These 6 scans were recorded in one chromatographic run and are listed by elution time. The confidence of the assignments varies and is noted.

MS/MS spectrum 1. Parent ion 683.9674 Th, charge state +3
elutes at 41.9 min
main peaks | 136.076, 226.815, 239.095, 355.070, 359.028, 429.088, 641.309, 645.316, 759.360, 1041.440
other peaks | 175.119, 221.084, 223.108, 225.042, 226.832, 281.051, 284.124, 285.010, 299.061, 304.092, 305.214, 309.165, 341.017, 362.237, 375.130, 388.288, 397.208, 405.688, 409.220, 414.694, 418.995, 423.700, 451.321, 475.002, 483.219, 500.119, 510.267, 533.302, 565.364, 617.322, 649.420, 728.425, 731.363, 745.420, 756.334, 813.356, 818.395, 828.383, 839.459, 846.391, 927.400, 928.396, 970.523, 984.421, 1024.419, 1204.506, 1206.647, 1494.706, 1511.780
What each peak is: 175.119 is y1 +R, 409.220 is y3 +YA, 510.267 is y4 +T, 641.309 is y5 +M, 756.334 is y6 +D, 813.356 is y7 +G, 927.400 is y8 +N, 984.421 is y9 +G, 1041.440 is y10 +G, 1204.506 is y11 +Y, 362.237 is b1 +(tmtpro)-G, 645.316 is b4 +N(-nh3)GE, 759.360 is b5 +N, 846.391 is b6 +S, 1024.419 is y10-17, 828.383 is b6-18, 617.322 is a4, 731.363 is a5, 818.395 is a6, 136.076 is immonium Y, 305.214 is intact tag
Best candidate: (tmtpro)-GN(-nh3)GENSYGGNGDMTYAR
Chance of being right: 55%
Lower-ranked matches: none of these [45%]

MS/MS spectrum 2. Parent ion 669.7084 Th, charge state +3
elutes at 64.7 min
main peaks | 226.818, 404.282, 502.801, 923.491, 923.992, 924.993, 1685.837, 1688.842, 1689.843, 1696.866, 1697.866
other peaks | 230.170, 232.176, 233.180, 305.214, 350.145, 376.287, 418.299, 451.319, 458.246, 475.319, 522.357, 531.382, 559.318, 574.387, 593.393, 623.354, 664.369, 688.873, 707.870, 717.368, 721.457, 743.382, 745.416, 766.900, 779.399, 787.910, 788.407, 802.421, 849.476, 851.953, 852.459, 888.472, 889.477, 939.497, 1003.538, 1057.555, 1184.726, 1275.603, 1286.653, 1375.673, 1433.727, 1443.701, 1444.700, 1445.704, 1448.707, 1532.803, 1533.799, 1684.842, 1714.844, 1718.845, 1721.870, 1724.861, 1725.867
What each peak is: 451.319 is y1 +K(tmtpro), 522.357 is y2 +A, 593.393 is y3 +A, 1057.555 is y8, 1286.653 is y10 +TQ, 1433.727 is y11 +F, 717.368 is y11^2+, 1532.803 is y12 +V, 766.900 is y12^2+, 802.421 is y13^2+ +A, 404.282 is b1 +(tmtpro)-V, 475.319 is b2 +A, 574.387 is b3 +V, 721.457 is b4 +F, 376.287 is a1, 305.214 is intact tag, 1533.799 is y12 13C
Best candidate: (tmtpro)-VAVFTQGANAEAAK(tmtpro) with a sodium ion in place of a proton (+21.982 Da) (unlocalised)
Chance of being right: 90%

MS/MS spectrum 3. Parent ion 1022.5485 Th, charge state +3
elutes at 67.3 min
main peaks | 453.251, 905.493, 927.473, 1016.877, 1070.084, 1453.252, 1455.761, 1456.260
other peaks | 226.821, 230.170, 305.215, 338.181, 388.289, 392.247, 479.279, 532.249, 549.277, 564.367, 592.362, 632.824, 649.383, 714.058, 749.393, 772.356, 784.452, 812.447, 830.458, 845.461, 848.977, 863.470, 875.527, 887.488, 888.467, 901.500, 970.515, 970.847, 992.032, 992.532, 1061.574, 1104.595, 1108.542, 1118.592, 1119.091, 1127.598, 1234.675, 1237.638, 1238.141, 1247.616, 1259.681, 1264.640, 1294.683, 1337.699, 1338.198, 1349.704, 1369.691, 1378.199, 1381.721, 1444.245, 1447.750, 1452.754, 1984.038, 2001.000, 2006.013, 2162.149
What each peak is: 338.181 is y2 +YR, 549.277 is y4 +PN, 905.493 is y7 +SIR, 453.251 is y7^2+, 1264.640 is y10 +PFD, 632.824 is y10^2+, 848.977 is y11^2+ +K(tmtpro), 1070.084 is y16^2+, 1127.598 is y17^2+ +N(deam), 1237.638 is y19^2+ +GY, 1337.699 is y21^2+ +SL, 392.247 is b1 +(tmtpro)-S, 479.279 is b2 +S, 592.362 is b3 +L, 649.383 is b4 +G, 812.447 is b5 +Y, 927.473 is b6 +N(deam), 1369.691 is b11, 901.500 is b12^2+ +K(tmtpro), 532.249 is y4-17, 887.488 is y7-18, 888.467 is y7-17, 1247.616 is y10-17, 1061.574 is y16-17^2+, 1118.592 is y17-18^2+, 1119.091 is y17-17^2+, 564.367 is a3, 784.452 is a5, 1016.877 is p-17^3+, 305.215 is intact tag, 1238.141 is y19^2+ 13C, 1338.198 is y21^2+ 13C
Best candidate: (tmtpro)-SSLGYN(deam)GGSLQK(tmtpro)PFDSIRPNYR
Chance of being right: 99%
PTMs: a TMTpro tag on the N-terminus, deamidation on N6 and a TMTpro tag on K12; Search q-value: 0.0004

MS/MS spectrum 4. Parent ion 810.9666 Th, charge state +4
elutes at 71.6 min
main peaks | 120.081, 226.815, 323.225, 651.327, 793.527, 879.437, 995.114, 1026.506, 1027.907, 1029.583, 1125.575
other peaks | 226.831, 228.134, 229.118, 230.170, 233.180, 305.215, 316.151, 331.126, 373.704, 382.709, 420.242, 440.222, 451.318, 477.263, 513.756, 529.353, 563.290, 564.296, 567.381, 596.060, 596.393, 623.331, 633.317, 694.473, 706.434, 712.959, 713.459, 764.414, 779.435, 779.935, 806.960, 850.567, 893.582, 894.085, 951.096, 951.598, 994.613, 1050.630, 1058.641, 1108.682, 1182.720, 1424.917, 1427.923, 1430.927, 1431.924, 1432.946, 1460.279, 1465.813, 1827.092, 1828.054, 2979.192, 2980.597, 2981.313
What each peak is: 420.242 is b1 +(tmtpro)-D, 477.263 is b2 +G, 564.296 is b3 +S, 651.327 is b4 +S, 764.414 is b5 +I, 879.437 is b6 +D, 1026.506 is b7 +F, 1125.575 is b8 +V, 633.317 is b4-18, 623.331 is a4, 316.151 is int. SID, 331.126 is int. QSD, 120.081 is immonium F, 305.215 is intact tag
Best candidate: (tmtpro)-DGSSIDFVQSDSLPTSLK(tmtpro)K(tmtpro)FR isolated at M+1
Chance of being right: 90%
PTMs: a TMTpro tag on the N-terminus, a TMTpro tag on K18 and a TMTpro tag on K19; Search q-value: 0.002

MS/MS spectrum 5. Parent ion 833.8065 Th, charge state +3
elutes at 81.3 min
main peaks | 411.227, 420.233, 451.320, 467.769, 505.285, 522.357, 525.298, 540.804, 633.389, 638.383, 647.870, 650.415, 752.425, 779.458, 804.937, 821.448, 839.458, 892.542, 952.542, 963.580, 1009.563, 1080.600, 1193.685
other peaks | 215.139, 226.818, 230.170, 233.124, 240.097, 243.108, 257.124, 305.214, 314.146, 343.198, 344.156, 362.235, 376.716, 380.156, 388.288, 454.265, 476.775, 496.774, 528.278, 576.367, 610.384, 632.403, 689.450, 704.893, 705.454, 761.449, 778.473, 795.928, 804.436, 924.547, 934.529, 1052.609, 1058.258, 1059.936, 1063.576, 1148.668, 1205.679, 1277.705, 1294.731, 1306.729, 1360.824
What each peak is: 451.320 is y1 +K(tmtpro), 522.357 is y2 +A, 650.415 is y3 +Q, 779.458 is y4 +Q(deam), 892.542 is y5 +L, 963.580 is y6 +A, 1148.668 is y8 +GQ, 1205.679 is y9 +G, 1306.729 is y10 +T, 362.235 is b1 +(tmtpro)-G, 525.298 is b2 +Y, 638.383 is b3 +I, 752.425 is b4 +N, 839.458 is b5 +S, 952.542 is b6 +L, 1009.563 is b7 +G, 1080.600 is b8 +A, 1193.685 is b9 +L, 1294.731 is b10 +T, 632.403 is y3-18, 633.389 is y3-17, 761.449 is y4-18, 821.448 is b5-18, 934.529 is b6-18, 1063.576 is b8-17, 1277.705 is b10-17, 610.384 is a3, 924.547 is a6, 1052.609 is a8, 215.139 is int. LT, 243.108 is int. GGQ, 257.124 is int. GQA, 314.146 is int. GGQA, 343.198 is int. GALT, 344.156 is int. TGGQ, 305.214 is intact tag
Best candidate: (tmtpro)-GYINSLGALTGGQALQ(deam)QAK(tmtpro)
Chance of being right: 95%
PTMs: a TMTpro tag on the N-terminus, deamidation on Q16 and a TMTpro tag on K19; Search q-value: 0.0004

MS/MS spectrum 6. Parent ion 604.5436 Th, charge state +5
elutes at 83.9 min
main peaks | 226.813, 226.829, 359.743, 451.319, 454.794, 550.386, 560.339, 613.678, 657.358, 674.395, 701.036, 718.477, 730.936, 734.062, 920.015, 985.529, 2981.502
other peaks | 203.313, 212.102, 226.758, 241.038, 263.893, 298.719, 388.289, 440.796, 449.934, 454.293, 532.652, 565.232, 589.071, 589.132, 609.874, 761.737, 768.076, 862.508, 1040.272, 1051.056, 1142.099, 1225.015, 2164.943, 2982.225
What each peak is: 451.319 is y1 +K(tmtpro), 550.386 is y2 +V, 718.477 is y4 +PA, 359.743 is y4^2+, 454.794 is b3^2+ +(tmtpro)-GNK(tmtpro), 560.339 is b5^2+ +PN, 609.874 is b6^2+ +V, 674.395 is b7^2+ +E, 730.936 is b8^2+ +L, 920.015 is b11^2+ +IQD(na), 985.529 is b12^2+ +M, 1051.056 is b13^2+ +M, 1142.099 is b15-18^2+, 212.102 is int. PN
Best candidate: (tmtpro)-GNK(tmtpro)PNVELIQDMMVTPAVK(tmtpro) and a sodium ion in place of a proton (+21.982 Da), position not fixed by the fragments
Chance of being right: 90%

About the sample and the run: The peptides result from digestion with trypsin. The peptides were measured on Orbitrap Fusion Lumos.